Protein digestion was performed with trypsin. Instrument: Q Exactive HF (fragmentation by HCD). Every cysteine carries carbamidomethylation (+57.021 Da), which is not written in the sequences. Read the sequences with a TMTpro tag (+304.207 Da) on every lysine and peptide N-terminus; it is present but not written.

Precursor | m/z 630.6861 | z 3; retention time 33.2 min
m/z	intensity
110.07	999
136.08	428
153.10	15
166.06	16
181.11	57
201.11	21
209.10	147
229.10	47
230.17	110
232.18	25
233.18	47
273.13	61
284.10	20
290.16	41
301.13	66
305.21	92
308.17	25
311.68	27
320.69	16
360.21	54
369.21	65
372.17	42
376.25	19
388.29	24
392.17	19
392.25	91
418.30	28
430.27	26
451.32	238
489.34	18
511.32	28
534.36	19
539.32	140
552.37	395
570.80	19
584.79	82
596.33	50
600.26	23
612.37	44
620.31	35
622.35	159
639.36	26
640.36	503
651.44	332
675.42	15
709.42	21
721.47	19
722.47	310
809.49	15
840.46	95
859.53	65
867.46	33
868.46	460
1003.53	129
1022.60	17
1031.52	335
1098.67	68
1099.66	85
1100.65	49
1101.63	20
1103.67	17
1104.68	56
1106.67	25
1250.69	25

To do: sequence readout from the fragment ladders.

Taking the precursor at m/z 630.6861 with its charge of 3+, we get a neutral mass of 1889.036 Da.

y series, read from the C-terminus, starting from water plus a proton (19.018):
y1 451.32: +432.30 = K(+304.21)
y2 552.37: +101.05 = T
y3 651.44: +99.07 = V
y4 722.47: +71.03 = A
y5 859.53: +137.06 = H
y6 1022.60: +163.07 = Y
y8 1250.69: +228.09 = tentatively M + P, or N + N, order unknown
From the last y ion to the intact peptide (MH+): 639.35 = a gap, not read here

The b series goes from the N-terminus, and its starting value is a proton (1.007):
b1 392.25: +391.24 = S with the terminal +304.21
b2 539.32: +147.07 = F
b3 640.36: +101.04 = T
b5 868.46: +228.10 = tentatively D + L/I, or E + V, or M + P, or N + N, order unknown
b6 1031.52: +163.06 = Y

That gives SFT{228.10}YHAVTK; these steps do not settle the rest.

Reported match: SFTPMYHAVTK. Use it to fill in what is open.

Gap 228.10 -> PM (228.093)
Calculated mass 1889.037 Da; observed 1889.036 Da.

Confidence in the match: 99%
What each peak is: Imm-H at 110.07, Imm-Y at 136.08, HA-CO internal at 181.11, PM-CO internal at 201.11, HA internal at 209.10, PM internal at 229.10, YH-CO internal at 273.13, YH internal at 301.13, whole tag at 305.21, HAV internal at 308.17, YHA internal at 372.17, PMY internal at 392.17, b1 at 392.25, y5^2+ at 430.27, y1 at 451.32, a2 at 511.32, y2-H2O at 534.36, b2 at 539.32, y2 at 552.37, b7^2+ at 584.79, PMYHA internal at 600.26, a3 at 612.37, b8^2+ at 620.31, b3-H2O at 622.35, b3 at 640.36, y3 at 651.44, y4 at 722.47, a5 at 840.46, y5 at 859.53, b5 at 868.46, a6 at 1003.53, y6 at 1022.60, b6 at 1031.52, y8 at 1250.69